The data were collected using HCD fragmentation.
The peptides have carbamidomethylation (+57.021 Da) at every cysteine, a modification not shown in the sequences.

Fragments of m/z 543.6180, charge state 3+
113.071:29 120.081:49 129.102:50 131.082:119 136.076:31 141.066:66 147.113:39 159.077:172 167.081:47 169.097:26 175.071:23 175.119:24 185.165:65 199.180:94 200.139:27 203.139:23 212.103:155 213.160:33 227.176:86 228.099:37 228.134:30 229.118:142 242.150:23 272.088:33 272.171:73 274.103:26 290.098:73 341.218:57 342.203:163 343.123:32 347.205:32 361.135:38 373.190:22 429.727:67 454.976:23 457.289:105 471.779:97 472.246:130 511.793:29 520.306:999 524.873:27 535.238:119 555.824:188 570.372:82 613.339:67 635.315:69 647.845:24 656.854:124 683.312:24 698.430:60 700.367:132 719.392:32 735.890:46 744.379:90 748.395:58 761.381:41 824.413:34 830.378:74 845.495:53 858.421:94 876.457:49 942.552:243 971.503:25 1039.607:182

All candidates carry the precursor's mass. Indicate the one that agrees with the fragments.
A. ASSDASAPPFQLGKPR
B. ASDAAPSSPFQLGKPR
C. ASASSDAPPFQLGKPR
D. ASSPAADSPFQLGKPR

Answer: C (ASASSDAPPFQLGKPR). Matched b and y ions: 14 for A, 11 for B, 16 for C and 10 for D.

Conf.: confident, 99%
Fragment assignments:
F immonium: 120.081
a2: 131.082
b2-H2O: 141.066
b2: 159.077
int. AP: 169.097
int. SS: 175.071
y1: 175.119
b3-H2O: 212.103
int. QL: 242.150
int. SSD-H2O: 272.088
y2: 272.171
int. SDA: 274.103
int. SSD: 290.098
int. ASSD: 361.135
int. PFQ: 373.190
y4: 457.289
y8^2: 471.779
y9-NH3^2: 511.793
y9^2: 520.306
y10^2: 555.824
y5: 570.372
y11^2: 613.339
y12-H2O^2: 647.845
y12^2: 656.854
y6: 698.430
y13^2: 700.367
y14^2: 735.890
y7: 845.495
y8: 942.552
y9: 1039.607